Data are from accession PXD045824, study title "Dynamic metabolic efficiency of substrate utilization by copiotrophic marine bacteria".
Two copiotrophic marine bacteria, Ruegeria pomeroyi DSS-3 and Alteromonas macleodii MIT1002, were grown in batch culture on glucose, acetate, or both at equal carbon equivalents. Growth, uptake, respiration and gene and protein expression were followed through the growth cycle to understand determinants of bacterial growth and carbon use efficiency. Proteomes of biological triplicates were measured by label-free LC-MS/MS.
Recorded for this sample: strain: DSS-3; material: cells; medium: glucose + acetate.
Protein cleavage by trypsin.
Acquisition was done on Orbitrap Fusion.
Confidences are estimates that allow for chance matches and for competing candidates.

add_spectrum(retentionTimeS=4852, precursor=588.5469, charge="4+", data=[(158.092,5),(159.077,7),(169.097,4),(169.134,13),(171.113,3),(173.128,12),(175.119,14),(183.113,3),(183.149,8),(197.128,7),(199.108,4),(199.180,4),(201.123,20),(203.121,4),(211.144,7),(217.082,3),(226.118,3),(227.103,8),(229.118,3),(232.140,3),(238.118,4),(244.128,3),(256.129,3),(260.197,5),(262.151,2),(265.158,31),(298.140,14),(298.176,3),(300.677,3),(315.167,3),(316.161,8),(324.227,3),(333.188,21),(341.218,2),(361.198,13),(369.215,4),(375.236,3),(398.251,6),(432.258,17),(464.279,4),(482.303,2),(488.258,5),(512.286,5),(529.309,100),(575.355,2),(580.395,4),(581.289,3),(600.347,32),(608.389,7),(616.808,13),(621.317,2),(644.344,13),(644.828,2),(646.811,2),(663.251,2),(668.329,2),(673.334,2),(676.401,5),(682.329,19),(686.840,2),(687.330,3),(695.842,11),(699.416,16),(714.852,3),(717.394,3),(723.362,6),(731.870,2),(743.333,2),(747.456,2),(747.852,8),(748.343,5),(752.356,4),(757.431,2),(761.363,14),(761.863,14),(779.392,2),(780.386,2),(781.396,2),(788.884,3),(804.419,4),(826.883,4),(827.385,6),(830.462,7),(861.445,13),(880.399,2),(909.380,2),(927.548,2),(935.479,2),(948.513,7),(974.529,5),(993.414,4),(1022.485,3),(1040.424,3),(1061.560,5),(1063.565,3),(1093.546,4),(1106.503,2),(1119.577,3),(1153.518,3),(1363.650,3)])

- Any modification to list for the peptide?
  Yes, this peptide has carbamidomethylation on C6.

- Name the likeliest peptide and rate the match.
  GTPLLC[Carbamidomethyl]HKDAPEAMMVAPVTGR (0.99)

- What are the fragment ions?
  158.092 y1-NH3 | 159.077 b2 | 169.097 internal AP | 169.134 internal PV-CO | 171.113 internal VA | 173.128 internal VT-CO | 175.119 y1 | 183.113 internal VT-H2O | 183.149 internal PL-CO | 197.128 internal PV | 199.108 internal TP | 201.123 internal VT | 211.144 internal PL | 227.103 internal PE | 232.140 y2 | 238.118 b3-H2O | 244.128 internal KD | 256.129 b3 | 265.158 y5²⁺ | 298.140 internal APE | 298.176 internal PVT | 300.677 y6²⁺ | 315.167 internal KDA | 316.161 y3-NH3 | 324.227 internal PLL | 333.188 y3 | 341.218 a4 | 369.215 b4 | 432.258 y4 | 512.286 y5-NH3 | 529.309 y5 | 581.289 y11²⁺ | 600.347 y6 | 621.317 internal PLLC[Carbamidomethyl]H | 686.840 b13-H2O²⁺ | 687.330 b13-NH3²⁺ | 695.842 b13²⁺ | 699.416 y7 | 752.356 b14-H2O²⁺ | 761.363 b14²⁺ | 761.863 b14²⁺ 13C | 779.392 b7 | 826.883 b15²⁺ | 827.385 b15²⁺ 13C | 830.462 y8 | 1093.546 b10

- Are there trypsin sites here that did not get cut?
  The enzyme failed to cut after K8, giving a count of 1.

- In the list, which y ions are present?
  y1, y2, y3, y4, y5, y6, y7, y8 and y11.

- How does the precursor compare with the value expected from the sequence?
  The theoretical m/z is 588.5472, which gives an error of -0.5 ppm.

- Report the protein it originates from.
  Na(+)-translocating NADH-quinone reductase subunit A (nqrA, Q5LLJ1, Ruegeria pomeroyi), residues 56 to 77.